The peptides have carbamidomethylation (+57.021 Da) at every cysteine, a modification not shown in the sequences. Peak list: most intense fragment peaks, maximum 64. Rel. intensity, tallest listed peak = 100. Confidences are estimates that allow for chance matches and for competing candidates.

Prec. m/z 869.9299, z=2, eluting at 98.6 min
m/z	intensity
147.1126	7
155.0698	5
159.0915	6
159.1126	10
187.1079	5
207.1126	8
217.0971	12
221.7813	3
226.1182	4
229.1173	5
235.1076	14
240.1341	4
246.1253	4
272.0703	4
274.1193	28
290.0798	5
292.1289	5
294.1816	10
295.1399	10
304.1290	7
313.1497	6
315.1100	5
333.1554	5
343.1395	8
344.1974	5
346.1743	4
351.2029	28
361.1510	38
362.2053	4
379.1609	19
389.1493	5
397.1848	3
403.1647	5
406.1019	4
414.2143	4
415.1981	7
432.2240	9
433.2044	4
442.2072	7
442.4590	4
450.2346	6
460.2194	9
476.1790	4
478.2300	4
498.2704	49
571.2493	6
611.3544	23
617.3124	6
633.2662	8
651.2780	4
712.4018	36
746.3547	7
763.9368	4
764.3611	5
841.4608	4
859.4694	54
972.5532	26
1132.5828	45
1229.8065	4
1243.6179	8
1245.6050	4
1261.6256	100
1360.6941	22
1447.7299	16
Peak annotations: 147.1126 (y(1) +K); 294.1816 (y(2) +F); 351.2029 (y(3) +G); 498.2704 (y(4) +F); 611.3544 (y(5) +L); 712.4018 (y(6) +T); 859.4694 (y(7) +F); 972.5532 (y(8) +I); 1132.5828 (y(9) +C); 1261.6256 (y(10) +E); 1360.6941 (y(11) +V); 1447.7299 (y(12) +S); 292.1289 (b(3) +GSF); 379.1609 (b(4) +S); 478.2300 (b(5) +V); 841.4608 (y(7)-H2O); 1243.6179 (y(10)-H2O); 274.1193 (b(3)-H2O); 361.1510 (b(4)-H2O); 460.2194 (b(5)-H2O); 450.2346 (a(5)); 159.1126 (internal-SV-CO); 187.1079 (internal-SV); 207.1126 (internal-SF-CO); 217.0971 (internal-SF-H2O); 229.1173 (internal-VE); 235.1076 (internal-SF); 272.0703 (internal-EC-H2O); 290.0798 (internal-EC); 344.1974 (internal-IFT-H2O); 362.2053 (internal-IFT); 389.1493 (internal-VEC); 403.1647 (internal-ECI); 476.1790 (internal-SVEC)
First choice: GSFSVECIFTLFGFK (prob. 0.99)
Calculated monoisotopic mass: 1737.8436 Da; Precursor error: +0.9 ppm; Intensity explained: 80%; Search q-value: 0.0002; From protein: protein-serine/threonine phosphatase (PpD3, Q9VH81); Position in protein: 298-312; Protein's organism: Drosophila melanogaster; Observed mass: 1737.845 Da

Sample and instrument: Sample species: Drosophila melanogaster. Sample conditions: material: ovary; extract: streptavidin-enriched biotinylated peptides. Protein cleavage by trypsin. Precursors were fragmented using HCD; instrument: Orbitrap Eclipse.